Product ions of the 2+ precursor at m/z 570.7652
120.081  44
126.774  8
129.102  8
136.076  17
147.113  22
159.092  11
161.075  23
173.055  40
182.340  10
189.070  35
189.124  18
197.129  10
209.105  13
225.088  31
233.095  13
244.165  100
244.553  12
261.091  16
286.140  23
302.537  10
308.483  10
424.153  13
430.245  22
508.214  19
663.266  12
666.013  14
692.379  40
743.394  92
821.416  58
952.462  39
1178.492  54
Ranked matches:
- GMMEYVWPK [almost certain]
Modified residues: none; Molecular formula: C53H77N11O13S2; Calculated mass: 1139.5144 Da; Intensity explained: 50%; Bonds covered: 6 of 8; Protein's organism: Trichoplusia ni; Stretches of unproven order: G1-M2, Y5-V6
Explained peaks: 129.102 (y1-H2O) | 136.076 (Y immonium) | 147.113 (y1) | 159.092 (W immonium) | 161.075 (a2) | 189.070 (b2) | 233.095 (internal-ME-CO) | 244.165 (y2) | 261.091 (internal-ME) | 424.153 (internal-MEY) | 430.245 (y3) | 692.379 (y5) | 821.416 (y6) | 952.462 (y7)

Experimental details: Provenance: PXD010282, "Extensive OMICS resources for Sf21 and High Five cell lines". The study covers Spodoptera frugiperda and Trichoplusia ni. Sample conditions: strain: High Five; material: cells; extract: tryptic peptides, high pH reversed-phase prefractionated; method: MaxQuant Andromeda peak list, HCD FTMS. The enzyme used for digestion was trypsin. These are deconvoluted peaks, so an ion of higher charge, the precursor included, can appear at its 1+ m/z.